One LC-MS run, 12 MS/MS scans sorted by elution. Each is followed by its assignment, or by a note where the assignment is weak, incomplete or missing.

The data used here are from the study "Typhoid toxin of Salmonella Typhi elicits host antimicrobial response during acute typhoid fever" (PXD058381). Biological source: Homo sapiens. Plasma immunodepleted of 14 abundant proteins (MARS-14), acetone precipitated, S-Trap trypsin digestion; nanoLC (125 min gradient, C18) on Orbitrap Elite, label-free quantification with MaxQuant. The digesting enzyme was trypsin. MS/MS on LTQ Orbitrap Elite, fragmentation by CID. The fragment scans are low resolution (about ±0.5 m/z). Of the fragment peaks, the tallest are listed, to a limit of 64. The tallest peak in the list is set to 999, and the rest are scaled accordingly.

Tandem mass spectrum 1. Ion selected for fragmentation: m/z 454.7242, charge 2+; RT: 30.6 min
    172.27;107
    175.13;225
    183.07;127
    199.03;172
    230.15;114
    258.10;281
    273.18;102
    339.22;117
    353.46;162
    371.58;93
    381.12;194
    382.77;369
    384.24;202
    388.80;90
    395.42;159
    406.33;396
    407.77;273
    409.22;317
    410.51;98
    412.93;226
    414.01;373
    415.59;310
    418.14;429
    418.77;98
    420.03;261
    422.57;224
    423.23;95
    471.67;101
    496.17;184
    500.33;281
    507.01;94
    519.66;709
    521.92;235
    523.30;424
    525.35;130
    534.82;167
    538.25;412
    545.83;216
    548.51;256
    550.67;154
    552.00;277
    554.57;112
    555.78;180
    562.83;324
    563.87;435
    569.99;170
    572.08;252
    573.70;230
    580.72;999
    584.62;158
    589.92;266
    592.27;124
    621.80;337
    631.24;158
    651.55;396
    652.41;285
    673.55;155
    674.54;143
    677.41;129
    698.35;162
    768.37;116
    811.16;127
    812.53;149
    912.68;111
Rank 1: PC[Carbamidomethyl]LEPHR (confidence 0.65)
Precursor neutral mass: 907.434 Da
Peaks accounted for: 538.25 (y(4)), 406.33 (y(6)++), 651.55 (y(5)), 409.22 (y(3)), 500.33 (b(4)), 258.10 (b(2)), 175.13 (y(1)), 230.15 (a(2))

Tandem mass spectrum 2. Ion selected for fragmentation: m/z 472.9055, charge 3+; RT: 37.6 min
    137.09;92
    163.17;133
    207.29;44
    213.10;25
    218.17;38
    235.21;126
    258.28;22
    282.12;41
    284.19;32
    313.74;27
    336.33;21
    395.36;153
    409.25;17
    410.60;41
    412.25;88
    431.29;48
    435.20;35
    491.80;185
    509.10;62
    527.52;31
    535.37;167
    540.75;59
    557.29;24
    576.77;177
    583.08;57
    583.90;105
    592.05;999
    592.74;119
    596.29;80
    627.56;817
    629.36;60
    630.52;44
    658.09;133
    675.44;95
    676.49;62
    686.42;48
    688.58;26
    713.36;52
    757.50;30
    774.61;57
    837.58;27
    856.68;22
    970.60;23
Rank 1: YALSHAVNNYHK (confidence 0.99)
Mass error: +0.1 ppm; Share of listed intensity explained: 61%; Precursor neutral mass: 1415.695 Da
Peaks accounted for: 592.05 (y(10)++), 627.56 (y(11)++), 491.80 (y(8)++), 535.37 (y(9)++), 395.36 (y(10)+++), 235.21 (b(2)), 675.44 (y(5)), 774.61 (y(6)), 207.29 (a(2)), 435.20 (b(4)), 284.19 (y(2)), 757.50 (y(6)-NH3), 970.60 (b(9)), 856.68 (b(8))

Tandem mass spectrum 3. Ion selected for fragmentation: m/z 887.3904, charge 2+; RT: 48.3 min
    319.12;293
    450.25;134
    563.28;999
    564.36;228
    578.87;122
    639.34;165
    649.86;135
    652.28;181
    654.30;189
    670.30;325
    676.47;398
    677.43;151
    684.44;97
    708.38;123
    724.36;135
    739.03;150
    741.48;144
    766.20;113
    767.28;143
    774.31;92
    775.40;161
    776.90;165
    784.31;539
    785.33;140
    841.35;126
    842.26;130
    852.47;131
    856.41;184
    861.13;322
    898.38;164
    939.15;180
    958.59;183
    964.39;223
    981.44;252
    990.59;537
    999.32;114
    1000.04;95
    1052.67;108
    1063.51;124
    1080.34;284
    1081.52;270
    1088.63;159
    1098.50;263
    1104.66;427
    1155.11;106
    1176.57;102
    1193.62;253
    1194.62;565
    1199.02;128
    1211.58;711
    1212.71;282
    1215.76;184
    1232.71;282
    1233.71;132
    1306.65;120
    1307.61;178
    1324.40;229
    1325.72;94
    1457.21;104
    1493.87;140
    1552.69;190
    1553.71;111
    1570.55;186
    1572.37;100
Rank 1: C[Pyro-carbamidomethyl]HTC[Carbamidomethyl]QNGGTVILMDGK (confidence 0.70)
Precursor neutral mass: 1772.766 Da
Peaks accounted for: 563.28 (y(5)), 1211.58 (b(11)), 1194.62 (b(11)-NH3), 784.31 (b(6)), 990.59 (y(10)), 1104.66 (y(11)), 676.47 (y(6)), 670.30 (b(5)), 319.12 (y(3)), 1232.71 (y(12)), 1212.71 (b(11) 13C), 1098.50 (b(10)), 1193.62 (b(11)-H2O), 981.44 (b(9)-H2O), 564.36 (y(5) 13C), 1552.69 (b(14)-H2O), 652.28 (b(5)-H2O), 1307.61 (b(12)-NH3), 898.38 (b(8)), 775.40 (y(7)), 677.43 (y(6) 13C), 767.28 (b(6)-NH3), 785.33 (b(6) 13C), 1493.87 (y(14)), 450.25 (y(4)), 1233.71 (y(12) 13C), 841.35 (b(7)), 1306.65 (b(12)-H2O), 999.32 (b(9)), 766.20 (b(6)-H2O)

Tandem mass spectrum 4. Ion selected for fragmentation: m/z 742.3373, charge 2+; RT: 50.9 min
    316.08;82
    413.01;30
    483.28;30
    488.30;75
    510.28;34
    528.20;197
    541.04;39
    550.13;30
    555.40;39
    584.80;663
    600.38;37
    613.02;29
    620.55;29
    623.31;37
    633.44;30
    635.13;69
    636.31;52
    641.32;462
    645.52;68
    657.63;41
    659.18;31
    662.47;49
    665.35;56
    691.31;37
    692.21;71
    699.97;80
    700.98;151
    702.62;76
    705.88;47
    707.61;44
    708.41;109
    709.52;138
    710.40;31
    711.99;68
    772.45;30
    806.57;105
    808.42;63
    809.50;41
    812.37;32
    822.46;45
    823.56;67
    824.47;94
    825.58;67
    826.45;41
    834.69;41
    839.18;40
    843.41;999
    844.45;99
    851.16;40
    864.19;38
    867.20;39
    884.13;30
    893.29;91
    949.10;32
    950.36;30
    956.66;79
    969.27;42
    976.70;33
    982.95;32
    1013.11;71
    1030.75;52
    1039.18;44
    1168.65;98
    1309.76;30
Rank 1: [Formyl]-TDAPDLPEENQAR (confidence 0.90)
Mass error: +0.9 ppm; Share of listed intensity explained: 51%; Precursor neutral mass: 1482.660 Da
Peaks accounted for: 843.41 (y(7)), 584.80 (y(10)++), 641.32 (b(6)), 528.20 (b(5)), 844.45 (y(7) 13C), 1168.65 (y(10)), 316.08 (b(3)), 956.66 (y(8)), 488.30 (y(4)), 600.38 (y(5)-NH3), 623.31 (b(6)-H2O), 510.28 (b(5)-H2O)

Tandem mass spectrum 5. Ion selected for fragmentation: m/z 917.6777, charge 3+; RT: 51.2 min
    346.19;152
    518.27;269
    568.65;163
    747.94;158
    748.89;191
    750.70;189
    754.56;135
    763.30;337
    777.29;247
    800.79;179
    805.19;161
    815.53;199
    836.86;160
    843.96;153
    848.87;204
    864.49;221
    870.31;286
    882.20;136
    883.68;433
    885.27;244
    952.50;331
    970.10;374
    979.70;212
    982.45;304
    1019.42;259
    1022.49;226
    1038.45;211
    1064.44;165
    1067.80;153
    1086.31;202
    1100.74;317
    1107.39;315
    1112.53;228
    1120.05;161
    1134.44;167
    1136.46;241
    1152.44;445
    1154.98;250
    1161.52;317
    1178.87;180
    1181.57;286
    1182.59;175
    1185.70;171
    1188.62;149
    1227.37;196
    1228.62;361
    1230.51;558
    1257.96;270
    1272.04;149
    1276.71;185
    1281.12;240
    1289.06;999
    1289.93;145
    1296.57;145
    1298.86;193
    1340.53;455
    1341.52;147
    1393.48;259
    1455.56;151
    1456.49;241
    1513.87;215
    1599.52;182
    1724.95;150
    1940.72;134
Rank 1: [Formyl]-HLVC[Carbamidomethyl]NGDQDC[Carbamidomethyl]LDGSDEDDC[Carbamidomethyl]EDVR (confidence 0.85)
Mass error: -0.5 ppm; Share of listed intensity explained: 36%; Precursor neutral mass: 2750.011 Da
Peaks accounted for: 1289.06 (b(22)++), 1230.51 (b(21)-H2O++), 1340.53 (b(11)), 1152.44 (y(9)), 952.50 (b(8)), 1107.39 (y(19)++), 518.27 (y(4)), 1019.42 (y(8)-H2O), 979.70 (b(17)++), 848.87 (b(15)-H2O++), 1227.37 (b(10)), 1599.52 (b(14)), 800.79 (b(14)++), 1134.44 (y(9)-H2O), 747.94 (b(13)-H2O++), 1455.56 (b(12)), 1341.52 (b(11) 13C), 1296.57 (y(11)), 1940.72 (b(17)-H2O)

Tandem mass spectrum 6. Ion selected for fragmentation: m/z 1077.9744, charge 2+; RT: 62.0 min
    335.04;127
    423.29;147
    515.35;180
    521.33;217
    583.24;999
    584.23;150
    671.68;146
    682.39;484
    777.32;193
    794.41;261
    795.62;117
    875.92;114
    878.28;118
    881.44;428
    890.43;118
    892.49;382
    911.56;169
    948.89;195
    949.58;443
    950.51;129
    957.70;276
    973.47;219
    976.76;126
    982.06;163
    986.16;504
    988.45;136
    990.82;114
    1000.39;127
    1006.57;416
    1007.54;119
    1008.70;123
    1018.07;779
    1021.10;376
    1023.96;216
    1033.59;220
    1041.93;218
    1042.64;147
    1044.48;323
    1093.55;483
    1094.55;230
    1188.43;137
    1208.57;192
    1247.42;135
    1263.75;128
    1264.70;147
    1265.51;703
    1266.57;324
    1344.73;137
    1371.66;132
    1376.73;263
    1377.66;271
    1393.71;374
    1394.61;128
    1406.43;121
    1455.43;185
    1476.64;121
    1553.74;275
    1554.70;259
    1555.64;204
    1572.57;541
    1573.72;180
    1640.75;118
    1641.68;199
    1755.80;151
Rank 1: LAGGTDSC[Carbamidomethyl]QGDSGGPLVC[Carbamidomethyl]FEK (confidence 0.99)
Mass error: -0.7 ppm; Share of listed intensity explained: 54%; Precursor neutral mass: 2153.934 Da
Peaks accounted for: 583.24 (y(4)), 1265.51 (y(12)), 986.16 (y(19)++), 682.39 (y(5)), 1093.55 (y(10)), 949.58 (y(8)), 1006.57 (y(9)), 892.49 (y(7)), 1393.71 (y(13)), 1266.57 (y(12) 13C), 1044.48 (b(11)-H2O), 957.70 (y(18)++), 1553.74 (y(14)), 1377.66 (y(13)-NH3 13C), 1376.73 (y(13)-NH3), 1094.55 (y(10) 13C), 777.32 (y(14)++ or y(6)-H2O), 1208.57 (y(11)), 515.35 (b(6)), 1755.80 (y(16)), 423.29 (y(3)), 1188.43 (b(13)-H2O), 988.45 (y(9)-H2O), 950.51 (y(8) 13C), 1394.61 (y(13) 13C), 1007.54 (y(9) 13C), 890.43 (b(9)), 1640.75 (y(15))

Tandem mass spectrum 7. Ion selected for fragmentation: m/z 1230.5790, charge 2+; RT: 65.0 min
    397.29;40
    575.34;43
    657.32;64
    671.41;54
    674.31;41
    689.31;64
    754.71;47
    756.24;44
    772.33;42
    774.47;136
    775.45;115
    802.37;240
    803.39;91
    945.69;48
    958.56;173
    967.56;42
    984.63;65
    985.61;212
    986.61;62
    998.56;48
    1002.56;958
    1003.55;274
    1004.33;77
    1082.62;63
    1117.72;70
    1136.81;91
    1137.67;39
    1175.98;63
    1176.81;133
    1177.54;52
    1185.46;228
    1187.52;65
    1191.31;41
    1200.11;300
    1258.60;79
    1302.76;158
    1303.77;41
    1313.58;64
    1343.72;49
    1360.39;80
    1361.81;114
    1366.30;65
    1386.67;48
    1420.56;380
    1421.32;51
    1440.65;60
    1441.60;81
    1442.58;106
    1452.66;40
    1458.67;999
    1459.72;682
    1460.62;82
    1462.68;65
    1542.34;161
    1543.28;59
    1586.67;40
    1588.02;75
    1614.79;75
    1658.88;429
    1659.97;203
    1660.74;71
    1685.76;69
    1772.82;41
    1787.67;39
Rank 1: [Formyl]-RQEC[Carbamidomethyl]SIPVC[Carbamidomethyl]GQDQVTVAMTPR (confidence 0.75) / RQEC[Carbamidomethyl]S[Formyl]IPVC[Carbamidomethyl]GQDQVTVAMTPR (confidence 0.10)
Precursor neutral mass: 2459.143 Da
Peaks accounted for, taking the likeliest candidate: 1458.67 (b(12)), 1002.56 (y(9)), 1459.72 (b(12) 13C), 1658.88 (y(15)), 1003.55 (y(9) 13C), 802.37 (b(6)), 985.61 (y(9)-NH3), 1659.97 (y(15) 13C), 1302.76 (y(12)), 774.47 (a(6)), 775.45 (y(7)), 803.39 (b(6) 13C), 1441.60 (b(12)-NH3), 1117.72 (y(10)), 1685.76 (b(14)), 1187.52 (a(10)), 984.63 (y(9)-H2O), 1462.68 (y(13)), 689.31 (b(5)), 657.32 (y(6)-NH3), 986.61 (y(9)-NH3 13C), 1440.65 (b(12)-H2O), 671.41 (b(5)-H2O), 1343.72 (b(11)), 998.56 (b(8)), 575.34 (y(5)), 674.31 (y(6)), 1303.77 (y(12) 13C), 1586.67 (b(13))

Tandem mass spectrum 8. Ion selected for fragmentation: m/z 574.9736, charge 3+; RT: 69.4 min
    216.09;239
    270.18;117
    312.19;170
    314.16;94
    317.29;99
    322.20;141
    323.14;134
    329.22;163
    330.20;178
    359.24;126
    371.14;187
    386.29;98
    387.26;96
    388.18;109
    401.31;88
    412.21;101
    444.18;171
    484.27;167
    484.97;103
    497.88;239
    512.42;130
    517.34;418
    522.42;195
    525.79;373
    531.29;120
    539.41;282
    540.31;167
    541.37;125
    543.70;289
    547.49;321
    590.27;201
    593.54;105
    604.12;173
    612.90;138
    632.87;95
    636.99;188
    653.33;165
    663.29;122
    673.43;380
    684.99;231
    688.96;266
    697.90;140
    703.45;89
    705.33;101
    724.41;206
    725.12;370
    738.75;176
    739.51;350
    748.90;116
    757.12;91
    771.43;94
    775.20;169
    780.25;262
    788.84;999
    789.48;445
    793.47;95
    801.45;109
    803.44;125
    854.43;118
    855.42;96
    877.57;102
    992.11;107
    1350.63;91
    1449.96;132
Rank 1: KFPS[Formyl]GTFEQVSQLVK (confidence 0.40) / KFPSGT[Formyl]FEQVSQLVK (confidence 0.30) / [Formyl]-KFPSGTFEQVSQLVK (confidence 0.15)
Precursor neutral mass: 1721.899 Da
Peaks accounted for, taking the likeliest candidate: 788.84 (b(14)++), 673.43 (y(6)), 525.79 (b(9)++), 739.51 (b(13)++), 539.41 (y(9)++), 724.41 (y(13)++), 590.27 (y(10)++), 359.24 (y(3)), 801.45 (y(7)), 388.18 (b(7)-H2O++), 793.47 (b(7)), 1350.63 (y(12)), 401.31 (y(7)++)

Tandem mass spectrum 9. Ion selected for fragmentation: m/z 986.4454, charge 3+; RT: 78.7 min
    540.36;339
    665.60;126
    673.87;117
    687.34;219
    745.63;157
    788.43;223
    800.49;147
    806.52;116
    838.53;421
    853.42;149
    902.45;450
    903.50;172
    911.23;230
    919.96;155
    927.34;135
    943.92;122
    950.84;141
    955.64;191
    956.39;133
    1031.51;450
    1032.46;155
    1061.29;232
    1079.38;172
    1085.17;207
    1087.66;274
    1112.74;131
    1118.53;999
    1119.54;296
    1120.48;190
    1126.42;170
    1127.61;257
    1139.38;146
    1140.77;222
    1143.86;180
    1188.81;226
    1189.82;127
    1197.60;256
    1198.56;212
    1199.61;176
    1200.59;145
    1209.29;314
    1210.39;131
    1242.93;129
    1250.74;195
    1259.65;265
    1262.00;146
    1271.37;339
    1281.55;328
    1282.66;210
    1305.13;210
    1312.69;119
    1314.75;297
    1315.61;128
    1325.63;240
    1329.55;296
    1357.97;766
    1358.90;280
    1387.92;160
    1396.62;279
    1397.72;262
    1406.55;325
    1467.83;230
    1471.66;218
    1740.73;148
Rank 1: ELSSFIDKGQ[Ammonia-loss]ELC[Carbamidomethyl]ADYSENTFTEYK (confidence 0.35)
Precursor neutral mass: 2956.314 Da
Peaks accounted for: 1118.53 (y(9)), 1357.97 (y(23)++), 902.45 (y(7)), 1031.51 (y(8)), 540.36 (y(4)), 1271.37 (y(21)++), 1281.55 (y(10)), 1406.55 (b(24)++), 1209.29 (b(21)++), 1314.75 (y(22)++), 1119.54 (y(9) 13C), 1396.62 (y(11)), 1397.72 (y(11) 13C), 1197.60 (y(20)++), 788.43 (y(6)), 687.34 (y(5)), 1282.66 (y(10) 13C), 1032.46 (y(8) 13C), 1740.73 (y(14)), 1312.69 (b(12)-H2O)

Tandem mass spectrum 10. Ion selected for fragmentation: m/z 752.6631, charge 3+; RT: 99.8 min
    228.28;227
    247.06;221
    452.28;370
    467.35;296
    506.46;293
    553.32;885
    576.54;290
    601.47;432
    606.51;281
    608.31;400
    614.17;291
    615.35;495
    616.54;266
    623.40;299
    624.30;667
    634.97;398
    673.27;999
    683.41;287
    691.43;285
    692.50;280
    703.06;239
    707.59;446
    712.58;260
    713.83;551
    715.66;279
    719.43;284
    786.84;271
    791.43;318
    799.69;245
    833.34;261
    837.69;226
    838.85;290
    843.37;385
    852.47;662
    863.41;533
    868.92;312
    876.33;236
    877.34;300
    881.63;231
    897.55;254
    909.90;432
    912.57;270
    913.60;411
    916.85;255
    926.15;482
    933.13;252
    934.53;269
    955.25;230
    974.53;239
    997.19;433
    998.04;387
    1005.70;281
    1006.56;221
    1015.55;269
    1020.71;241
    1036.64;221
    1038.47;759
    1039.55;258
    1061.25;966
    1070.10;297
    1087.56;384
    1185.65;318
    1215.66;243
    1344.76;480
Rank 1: AAC[Carbamidomethyl]AQLN[Ammonia-loss]DFLQEYGTQGC[Carbamidomethyl]QV (confidence 0.35)
Precursor neutral mass: 2254.967 Da
Peaks accounted for: 673.27 (b(12)++), 1061.25 (b(19)-H2O++), 615.35 (b(6)), 926.15 (b(17)++), 1344.76 (b(12)), 997.19 (b(18)-H2O++), 608.31 (b(11)++), 1087.56 (b(10)), 1070.10 (b(19)++), 912.57 (y(8)), 616.54 (b(6) 13C), 833.34 (b(15)++), 897.55 (b(16)++), 1215.66 (b(11)), 974.53 (b(9)), 228.28 (y(2)-H2O)

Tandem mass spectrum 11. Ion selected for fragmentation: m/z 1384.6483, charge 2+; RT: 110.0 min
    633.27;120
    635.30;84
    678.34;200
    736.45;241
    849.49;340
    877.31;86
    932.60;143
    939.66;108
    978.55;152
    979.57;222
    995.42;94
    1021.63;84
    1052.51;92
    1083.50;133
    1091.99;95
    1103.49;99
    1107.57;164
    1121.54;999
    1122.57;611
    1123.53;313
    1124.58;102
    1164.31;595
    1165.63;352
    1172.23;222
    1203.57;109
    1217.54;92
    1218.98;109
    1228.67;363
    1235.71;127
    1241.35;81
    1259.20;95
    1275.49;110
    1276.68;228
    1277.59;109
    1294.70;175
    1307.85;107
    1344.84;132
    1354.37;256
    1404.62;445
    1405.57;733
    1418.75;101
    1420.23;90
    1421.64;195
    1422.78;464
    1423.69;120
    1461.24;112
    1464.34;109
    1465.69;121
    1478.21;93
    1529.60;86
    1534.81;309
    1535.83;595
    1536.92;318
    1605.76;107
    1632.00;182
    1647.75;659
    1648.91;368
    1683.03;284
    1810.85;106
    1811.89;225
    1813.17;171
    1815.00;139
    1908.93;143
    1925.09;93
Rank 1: [Formyl]-VSVLC[Carbamidomethyl]QENYLIQEGEEITC[Carbamidomethyl]KDGR (confidence 0.50) / VS[Formyl]VLC[Carbamidomethyl]QENYLIQEGEEITC[Carbamidomethyl]KDGR (confidence 0.25)
Precursor neutral mass: 2767.282 Da
Peaks accounted for, taking the likeliest candidate: 1121.54 (b(9)), 1647.75 (y(14)), 1122.57 (b(9) 13C), 1164.31 (y(10)), 1648.91 (y(14) 13C), 849.49 (y(7)), 1534.81 (y(13)), 736.45 (y(6)), 1276.68 (y(11)-NH3), 1421.64 (y(12)), 1107.57 (y(9)), 978.55 (y(8)), 1277.59 (y(11)-NH3 13C), 1810.85 (y(15)), 1103.49 (b(9)-H2O), 1925.09 (y(16)), 1217.54 (b(10)-NH3), 635.30 (y(5))

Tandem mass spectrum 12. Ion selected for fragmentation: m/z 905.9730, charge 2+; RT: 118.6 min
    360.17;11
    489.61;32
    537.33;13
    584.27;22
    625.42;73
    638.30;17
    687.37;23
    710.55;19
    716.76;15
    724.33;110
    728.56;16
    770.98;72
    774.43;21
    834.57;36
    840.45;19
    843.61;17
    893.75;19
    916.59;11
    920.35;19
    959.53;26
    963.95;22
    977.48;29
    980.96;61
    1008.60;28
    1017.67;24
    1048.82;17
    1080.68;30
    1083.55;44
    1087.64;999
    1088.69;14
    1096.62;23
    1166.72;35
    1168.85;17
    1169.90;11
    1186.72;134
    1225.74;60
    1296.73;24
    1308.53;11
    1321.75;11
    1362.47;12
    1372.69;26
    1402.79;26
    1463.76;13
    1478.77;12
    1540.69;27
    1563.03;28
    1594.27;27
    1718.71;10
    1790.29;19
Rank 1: [Formyl]-EIPAWVPFDPAAQITK (confidence 0.40)
Precursor neutral mass: 1809.931 Da
Peaks accounted for: 1087.64 (y(10)), 1186.72 (y(11)), 724.33 (b(6)), 625.42 (b(5)), 770.98 (y(14)++), 1083.55 (b(9)), 1540.69 (y(14)), 1372.69 (y(12)), 728.56 (y(7)), 1088.69 (y(10) 13C)